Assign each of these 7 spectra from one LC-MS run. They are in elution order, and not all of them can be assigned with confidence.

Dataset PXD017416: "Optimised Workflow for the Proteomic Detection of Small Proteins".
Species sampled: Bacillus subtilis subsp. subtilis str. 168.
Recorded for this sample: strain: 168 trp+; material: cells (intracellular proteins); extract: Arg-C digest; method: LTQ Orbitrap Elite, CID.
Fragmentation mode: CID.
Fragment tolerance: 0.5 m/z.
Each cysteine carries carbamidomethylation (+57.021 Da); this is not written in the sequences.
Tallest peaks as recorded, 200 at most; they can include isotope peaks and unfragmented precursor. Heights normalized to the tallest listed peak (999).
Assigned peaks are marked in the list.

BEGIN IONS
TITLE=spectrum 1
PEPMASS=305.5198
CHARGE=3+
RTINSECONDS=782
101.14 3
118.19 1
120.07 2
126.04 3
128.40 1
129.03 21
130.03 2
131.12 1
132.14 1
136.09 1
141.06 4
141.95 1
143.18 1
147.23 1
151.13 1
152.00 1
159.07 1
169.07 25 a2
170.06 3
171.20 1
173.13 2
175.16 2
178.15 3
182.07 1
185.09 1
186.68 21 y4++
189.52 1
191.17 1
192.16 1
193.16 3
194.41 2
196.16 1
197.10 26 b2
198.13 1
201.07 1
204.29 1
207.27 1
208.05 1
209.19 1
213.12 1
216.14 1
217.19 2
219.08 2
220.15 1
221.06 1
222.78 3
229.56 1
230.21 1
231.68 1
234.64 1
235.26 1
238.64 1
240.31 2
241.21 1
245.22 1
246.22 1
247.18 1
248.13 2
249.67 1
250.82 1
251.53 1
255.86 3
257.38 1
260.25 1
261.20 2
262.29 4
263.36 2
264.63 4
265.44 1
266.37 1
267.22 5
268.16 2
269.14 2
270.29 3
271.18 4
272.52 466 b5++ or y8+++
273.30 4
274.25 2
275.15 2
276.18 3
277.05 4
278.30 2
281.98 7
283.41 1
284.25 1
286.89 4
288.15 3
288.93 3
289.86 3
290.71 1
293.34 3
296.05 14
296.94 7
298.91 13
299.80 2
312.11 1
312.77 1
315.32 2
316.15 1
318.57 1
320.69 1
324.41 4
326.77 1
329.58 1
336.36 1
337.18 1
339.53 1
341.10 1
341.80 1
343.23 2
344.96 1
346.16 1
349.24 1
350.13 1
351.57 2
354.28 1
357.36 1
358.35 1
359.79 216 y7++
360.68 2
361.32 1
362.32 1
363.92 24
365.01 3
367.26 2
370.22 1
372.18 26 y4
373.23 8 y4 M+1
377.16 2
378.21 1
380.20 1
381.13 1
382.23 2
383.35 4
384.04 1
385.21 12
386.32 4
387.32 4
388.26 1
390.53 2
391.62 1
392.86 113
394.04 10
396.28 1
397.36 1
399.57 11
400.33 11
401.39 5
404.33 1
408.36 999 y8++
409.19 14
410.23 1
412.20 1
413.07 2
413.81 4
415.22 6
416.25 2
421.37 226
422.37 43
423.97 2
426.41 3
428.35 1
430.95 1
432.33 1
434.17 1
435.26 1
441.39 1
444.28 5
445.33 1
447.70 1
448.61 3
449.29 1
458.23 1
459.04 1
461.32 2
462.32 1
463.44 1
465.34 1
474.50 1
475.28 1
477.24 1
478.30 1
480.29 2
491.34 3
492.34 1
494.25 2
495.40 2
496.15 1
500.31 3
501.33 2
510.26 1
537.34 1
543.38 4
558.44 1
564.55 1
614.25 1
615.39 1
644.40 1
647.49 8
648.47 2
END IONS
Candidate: VPAFKPGKA, 70%; else something unlisted, 30%

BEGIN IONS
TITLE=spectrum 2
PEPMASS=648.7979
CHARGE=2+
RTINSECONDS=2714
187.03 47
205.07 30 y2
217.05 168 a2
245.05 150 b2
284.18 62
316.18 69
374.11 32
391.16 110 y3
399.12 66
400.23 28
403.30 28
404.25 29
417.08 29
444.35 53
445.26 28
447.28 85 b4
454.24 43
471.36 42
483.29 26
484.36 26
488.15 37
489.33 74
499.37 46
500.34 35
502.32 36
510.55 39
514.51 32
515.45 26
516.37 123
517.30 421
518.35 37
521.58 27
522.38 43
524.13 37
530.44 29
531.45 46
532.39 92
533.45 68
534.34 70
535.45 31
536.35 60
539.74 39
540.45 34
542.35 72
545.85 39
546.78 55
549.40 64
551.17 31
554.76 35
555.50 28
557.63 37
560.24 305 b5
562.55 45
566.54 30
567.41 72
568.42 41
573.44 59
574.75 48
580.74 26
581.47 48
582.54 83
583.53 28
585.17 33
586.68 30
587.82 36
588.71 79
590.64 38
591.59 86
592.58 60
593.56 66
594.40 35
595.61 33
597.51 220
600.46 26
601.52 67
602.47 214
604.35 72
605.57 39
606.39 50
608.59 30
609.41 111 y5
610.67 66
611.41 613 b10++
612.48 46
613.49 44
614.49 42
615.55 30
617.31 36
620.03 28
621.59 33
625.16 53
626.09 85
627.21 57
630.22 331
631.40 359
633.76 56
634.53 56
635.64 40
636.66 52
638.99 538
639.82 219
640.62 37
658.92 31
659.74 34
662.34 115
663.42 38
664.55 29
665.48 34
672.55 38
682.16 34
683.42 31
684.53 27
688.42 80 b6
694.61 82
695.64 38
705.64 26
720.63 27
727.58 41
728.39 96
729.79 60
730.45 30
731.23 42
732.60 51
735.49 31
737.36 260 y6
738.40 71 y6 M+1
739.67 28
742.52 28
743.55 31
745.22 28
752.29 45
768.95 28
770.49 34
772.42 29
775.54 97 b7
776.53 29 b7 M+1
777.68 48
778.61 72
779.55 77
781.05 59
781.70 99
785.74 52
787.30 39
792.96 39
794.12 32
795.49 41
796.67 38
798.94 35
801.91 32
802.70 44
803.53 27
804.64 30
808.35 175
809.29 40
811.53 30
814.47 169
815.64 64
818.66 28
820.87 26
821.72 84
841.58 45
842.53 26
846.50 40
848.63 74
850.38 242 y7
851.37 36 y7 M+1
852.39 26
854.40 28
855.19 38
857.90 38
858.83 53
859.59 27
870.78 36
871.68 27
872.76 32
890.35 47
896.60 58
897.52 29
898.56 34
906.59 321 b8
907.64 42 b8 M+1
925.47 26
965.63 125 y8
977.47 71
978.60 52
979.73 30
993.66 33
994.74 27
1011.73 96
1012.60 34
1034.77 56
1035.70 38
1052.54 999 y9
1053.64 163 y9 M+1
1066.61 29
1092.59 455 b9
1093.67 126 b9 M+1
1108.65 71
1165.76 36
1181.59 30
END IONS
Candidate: MISDLKSMWEG, 99%
Molecular formula: C56H89N13O18S2
Termini: one end was not made by the enzyme

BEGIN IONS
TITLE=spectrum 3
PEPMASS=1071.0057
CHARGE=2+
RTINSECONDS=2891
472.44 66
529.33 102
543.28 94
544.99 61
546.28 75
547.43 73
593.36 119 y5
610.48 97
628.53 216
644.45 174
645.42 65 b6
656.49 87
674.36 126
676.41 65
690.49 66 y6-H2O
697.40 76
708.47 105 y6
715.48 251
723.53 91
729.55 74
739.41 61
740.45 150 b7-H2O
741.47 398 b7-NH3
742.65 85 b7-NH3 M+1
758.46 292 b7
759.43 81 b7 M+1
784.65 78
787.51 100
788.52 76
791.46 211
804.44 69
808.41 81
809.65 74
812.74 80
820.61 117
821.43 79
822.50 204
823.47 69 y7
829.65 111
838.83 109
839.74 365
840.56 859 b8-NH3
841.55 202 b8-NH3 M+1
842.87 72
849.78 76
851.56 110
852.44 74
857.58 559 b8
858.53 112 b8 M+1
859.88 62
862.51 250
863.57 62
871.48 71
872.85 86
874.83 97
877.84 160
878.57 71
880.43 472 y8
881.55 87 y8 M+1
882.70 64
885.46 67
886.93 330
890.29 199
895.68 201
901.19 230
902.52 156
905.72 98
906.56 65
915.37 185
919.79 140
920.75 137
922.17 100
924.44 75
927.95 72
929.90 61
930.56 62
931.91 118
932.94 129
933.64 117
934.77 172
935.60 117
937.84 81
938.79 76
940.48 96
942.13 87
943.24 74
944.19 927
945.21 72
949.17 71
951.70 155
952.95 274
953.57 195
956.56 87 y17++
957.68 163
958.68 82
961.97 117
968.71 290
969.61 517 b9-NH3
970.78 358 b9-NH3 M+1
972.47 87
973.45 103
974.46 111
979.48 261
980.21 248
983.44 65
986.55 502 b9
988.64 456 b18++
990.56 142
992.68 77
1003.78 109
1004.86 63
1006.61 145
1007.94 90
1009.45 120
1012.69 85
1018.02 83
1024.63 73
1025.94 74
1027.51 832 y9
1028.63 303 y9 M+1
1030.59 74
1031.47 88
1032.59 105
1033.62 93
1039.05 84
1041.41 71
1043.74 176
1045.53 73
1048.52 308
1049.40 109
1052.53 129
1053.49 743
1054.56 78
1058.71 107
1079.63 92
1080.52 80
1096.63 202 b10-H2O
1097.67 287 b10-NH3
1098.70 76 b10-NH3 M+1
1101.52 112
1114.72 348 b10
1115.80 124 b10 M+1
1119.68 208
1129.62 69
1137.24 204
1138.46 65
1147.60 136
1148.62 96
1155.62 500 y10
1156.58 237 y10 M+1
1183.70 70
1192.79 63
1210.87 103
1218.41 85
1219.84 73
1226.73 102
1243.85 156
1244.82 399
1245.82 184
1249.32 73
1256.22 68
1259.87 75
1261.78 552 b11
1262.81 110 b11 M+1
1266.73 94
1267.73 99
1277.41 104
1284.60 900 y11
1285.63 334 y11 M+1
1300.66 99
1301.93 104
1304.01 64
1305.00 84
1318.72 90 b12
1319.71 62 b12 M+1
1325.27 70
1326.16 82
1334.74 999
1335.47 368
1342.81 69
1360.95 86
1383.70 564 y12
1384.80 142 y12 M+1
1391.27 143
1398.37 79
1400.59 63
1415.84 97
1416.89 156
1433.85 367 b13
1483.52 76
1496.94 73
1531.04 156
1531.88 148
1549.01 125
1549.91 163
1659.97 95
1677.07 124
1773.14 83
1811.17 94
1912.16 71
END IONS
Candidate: QTTGKEIVEQFGDDQLDAF, 99%
Molecular formula: C93H141N23O35
Termini: one end was not made by the enzyme

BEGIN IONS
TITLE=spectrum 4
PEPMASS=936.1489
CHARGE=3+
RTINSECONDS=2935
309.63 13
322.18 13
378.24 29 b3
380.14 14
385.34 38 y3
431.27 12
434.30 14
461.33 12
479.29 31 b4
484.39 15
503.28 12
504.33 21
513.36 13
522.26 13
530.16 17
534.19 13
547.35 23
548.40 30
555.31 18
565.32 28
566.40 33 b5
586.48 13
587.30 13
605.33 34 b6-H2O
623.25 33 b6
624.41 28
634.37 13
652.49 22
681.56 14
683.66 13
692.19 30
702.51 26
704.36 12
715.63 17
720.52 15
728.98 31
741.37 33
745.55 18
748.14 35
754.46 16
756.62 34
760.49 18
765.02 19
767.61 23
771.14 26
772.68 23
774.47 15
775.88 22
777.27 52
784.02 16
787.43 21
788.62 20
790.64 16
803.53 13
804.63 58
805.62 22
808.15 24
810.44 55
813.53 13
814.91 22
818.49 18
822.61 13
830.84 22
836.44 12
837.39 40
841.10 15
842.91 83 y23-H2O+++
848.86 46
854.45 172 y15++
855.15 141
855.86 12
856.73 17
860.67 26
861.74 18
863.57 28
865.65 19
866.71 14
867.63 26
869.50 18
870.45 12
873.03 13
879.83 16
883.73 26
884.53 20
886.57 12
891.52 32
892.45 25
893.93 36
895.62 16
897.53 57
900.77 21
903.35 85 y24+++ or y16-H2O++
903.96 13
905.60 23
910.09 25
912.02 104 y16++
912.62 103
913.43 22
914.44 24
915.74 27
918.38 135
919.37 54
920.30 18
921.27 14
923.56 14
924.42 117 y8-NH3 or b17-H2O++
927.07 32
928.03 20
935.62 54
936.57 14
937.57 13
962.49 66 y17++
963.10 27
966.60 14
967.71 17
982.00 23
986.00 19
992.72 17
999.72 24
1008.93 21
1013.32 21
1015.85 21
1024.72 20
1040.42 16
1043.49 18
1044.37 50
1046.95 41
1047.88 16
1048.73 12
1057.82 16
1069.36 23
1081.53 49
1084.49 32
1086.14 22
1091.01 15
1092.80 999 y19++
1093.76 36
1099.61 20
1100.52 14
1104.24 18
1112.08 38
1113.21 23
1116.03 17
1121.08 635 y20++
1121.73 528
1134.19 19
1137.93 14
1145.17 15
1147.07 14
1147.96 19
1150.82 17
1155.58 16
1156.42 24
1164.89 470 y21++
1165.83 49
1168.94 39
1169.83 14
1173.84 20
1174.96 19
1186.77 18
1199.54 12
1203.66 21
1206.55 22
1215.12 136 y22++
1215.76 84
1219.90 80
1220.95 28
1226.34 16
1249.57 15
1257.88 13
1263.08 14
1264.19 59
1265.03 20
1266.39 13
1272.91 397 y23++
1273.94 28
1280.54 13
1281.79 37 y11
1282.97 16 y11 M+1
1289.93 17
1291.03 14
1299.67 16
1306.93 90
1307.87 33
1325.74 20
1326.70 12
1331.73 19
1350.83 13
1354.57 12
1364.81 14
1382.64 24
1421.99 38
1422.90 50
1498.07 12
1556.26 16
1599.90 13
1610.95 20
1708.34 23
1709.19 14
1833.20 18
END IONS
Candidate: VYDTSGPYTDPEVTINIQ[+0.9840]EGLKPLR, 70%; else VYDTSGPYTDPEVTIN[+0.9840]IQEGLKPLR, 25%
Positional isomers that this scan does not fully resolve.

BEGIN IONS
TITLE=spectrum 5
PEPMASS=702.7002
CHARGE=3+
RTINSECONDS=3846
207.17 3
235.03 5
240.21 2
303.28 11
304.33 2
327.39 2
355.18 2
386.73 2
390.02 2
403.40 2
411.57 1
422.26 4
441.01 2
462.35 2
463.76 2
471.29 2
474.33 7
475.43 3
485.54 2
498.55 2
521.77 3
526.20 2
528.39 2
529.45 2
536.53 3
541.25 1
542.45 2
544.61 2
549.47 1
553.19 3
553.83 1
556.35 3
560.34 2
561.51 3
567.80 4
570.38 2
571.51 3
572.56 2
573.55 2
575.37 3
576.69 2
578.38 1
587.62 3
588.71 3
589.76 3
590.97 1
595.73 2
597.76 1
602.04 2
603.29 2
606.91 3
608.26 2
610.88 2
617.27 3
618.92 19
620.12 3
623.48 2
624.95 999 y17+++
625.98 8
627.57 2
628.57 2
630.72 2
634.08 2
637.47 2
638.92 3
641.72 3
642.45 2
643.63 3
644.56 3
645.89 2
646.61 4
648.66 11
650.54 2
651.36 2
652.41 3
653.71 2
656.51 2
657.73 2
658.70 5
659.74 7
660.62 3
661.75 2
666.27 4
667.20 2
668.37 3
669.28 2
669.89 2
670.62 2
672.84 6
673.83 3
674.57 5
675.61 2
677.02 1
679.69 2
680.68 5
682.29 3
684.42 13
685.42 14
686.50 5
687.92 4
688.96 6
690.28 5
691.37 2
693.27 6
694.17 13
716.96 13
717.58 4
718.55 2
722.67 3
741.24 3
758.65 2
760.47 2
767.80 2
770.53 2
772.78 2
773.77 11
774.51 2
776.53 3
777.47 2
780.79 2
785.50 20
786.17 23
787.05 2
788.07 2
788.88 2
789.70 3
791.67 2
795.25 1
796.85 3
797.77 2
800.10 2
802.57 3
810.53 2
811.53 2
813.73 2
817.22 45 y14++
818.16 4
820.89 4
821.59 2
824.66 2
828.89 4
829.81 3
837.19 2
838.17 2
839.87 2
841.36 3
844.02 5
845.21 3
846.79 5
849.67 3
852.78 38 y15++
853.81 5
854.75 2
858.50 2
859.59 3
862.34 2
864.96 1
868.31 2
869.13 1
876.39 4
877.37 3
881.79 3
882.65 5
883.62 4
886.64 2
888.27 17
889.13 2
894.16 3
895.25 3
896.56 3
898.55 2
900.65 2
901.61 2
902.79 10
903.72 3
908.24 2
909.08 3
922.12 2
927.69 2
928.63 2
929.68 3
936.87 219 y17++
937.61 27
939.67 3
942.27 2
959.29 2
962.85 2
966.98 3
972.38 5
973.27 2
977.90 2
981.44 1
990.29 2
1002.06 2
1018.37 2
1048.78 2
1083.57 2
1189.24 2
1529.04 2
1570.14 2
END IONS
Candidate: YAPAASLTEMVEAILKDQR, 90%
Molecular formula: C92H152N24O30S
Termini: one end was not made by the enzyme

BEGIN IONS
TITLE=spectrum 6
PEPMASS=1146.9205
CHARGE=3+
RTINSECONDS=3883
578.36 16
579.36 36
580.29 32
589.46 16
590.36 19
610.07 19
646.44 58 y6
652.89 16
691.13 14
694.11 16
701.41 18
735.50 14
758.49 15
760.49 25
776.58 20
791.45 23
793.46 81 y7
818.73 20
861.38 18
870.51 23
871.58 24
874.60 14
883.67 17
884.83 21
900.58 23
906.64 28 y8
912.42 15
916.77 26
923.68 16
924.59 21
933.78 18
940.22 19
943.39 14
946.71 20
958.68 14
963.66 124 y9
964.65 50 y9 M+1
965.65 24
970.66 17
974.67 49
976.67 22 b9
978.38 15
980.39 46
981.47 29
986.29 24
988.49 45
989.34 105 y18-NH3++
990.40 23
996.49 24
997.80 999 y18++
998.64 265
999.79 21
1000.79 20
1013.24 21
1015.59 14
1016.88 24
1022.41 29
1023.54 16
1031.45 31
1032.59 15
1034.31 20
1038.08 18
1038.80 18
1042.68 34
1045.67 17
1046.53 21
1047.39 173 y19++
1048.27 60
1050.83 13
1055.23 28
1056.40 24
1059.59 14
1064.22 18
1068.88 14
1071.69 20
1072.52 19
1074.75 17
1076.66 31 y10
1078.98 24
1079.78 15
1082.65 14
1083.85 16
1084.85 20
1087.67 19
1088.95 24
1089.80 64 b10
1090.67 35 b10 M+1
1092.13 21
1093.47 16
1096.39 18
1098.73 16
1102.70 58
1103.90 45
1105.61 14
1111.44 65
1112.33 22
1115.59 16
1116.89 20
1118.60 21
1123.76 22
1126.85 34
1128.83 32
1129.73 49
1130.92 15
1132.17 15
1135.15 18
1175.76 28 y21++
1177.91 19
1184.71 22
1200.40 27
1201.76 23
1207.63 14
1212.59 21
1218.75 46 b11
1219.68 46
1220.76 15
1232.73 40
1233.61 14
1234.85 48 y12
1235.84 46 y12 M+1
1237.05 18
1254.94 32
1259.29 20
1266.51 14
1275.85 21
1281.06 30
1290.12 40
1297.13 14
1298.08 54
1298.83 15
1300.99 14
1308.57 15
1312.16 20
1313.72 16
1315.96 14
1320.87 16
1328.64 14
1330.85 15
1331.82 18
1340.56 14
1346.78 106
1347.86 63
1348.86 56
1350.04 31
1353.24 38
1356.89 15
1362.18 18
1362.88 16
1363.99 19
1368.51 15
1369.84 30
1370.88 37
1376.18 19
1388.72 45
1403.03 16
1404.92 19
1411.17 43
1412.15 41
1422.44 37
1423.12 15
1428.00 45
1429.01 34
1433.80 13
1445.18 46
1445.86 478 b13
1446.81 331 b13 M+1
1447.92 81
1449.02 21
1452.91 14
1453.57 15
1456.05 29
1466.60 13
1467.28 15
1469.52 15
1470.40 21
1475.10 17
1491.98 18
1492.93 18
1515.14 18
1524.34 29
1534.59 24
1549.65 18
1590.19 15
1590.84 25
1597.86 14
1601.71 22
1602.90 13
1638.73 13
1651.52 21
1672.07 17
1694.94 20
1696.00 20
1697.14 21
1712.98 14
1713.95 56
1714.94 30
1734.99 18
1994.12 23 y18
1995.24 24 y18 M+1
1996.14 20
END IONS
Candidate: PYIGVSMLDLEQVPQNYQEGTLGLFGSQLNK, 90%
Molecular formula: C154H240N38O49S

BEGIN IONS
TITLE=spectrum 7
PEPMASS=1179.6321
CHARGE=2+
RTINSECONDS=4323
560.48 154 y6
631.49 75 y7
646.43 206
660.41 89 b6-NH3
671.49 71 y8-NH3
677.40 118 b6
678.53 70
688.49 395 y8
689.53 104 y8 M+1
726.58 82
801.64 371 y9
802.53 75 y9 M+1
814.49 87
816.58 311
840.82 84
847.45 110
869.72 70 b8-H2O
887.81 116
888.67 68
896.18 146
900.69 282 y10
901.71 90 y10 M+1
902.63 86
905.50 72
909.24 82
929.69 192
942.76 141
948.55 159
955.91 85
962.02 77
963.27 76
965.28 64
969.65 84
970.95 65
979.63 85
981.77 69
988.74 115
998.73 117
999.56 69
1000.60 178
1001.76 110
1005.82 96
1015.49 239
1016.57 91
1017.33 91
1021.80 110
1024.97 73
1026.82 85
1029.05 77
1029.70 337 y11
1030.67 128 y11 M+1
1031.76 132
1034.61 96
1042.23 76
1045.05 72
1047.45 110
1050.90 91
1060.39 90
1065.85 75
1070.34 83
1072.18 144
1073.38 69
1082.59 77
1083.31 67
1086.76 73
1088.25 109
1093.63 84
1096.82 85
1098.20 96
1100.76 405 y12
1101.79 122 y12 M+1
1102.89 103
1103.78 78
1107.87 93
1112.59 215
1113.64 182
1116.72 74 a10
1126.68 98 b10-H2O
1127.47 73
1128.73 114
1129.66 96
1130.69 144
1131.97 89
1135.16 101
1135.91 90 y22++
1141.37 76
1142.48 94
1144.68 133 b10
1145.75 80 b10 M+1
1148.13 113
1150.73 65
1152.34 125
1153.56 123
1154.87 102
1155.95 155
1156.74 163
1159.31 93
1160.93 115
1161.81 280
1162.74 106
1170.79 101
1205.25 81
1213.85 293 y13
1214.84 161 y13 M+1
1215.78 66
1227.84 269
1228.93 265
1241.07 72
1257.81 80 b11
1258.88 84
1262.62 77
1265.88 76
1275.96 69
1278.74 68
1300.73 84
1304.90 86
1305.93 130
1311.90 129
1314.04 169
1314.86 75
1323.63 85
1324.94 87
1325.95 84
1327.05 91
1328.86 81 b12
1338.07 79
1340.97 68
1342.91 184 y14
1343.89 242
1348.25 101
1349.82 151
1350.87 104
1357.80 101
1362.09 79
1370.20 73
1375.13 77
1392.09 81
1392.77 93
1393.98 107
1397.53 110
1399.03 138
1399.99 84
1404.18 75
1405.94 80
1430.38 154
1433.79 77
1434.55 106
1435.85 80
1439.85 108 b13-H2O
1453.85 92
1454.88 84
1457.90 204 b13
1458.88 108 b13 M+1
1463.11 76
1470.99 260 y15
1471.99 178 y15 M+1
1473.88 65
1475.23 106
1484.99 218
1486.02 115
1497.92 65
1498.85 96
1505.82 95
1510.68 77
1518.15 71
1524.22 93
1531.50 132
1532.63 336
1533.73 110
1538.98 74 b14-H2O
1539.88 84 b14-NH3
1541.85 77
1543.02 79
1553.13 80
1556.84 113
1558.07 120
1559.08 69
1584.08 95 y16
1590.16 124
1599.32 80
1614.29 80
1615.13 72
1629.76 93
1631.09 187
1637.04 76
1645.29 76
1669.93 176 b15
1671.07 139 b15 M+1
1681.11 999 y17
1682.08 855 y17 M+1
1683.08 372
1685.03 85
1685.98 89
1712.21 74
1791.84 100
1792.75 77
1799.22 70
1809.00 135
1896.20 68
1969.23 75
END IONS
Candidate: SKEGFQPLQELAEVLGAAVGASR isolated at M+1, 99%
Molecular formula: C103H169N29O34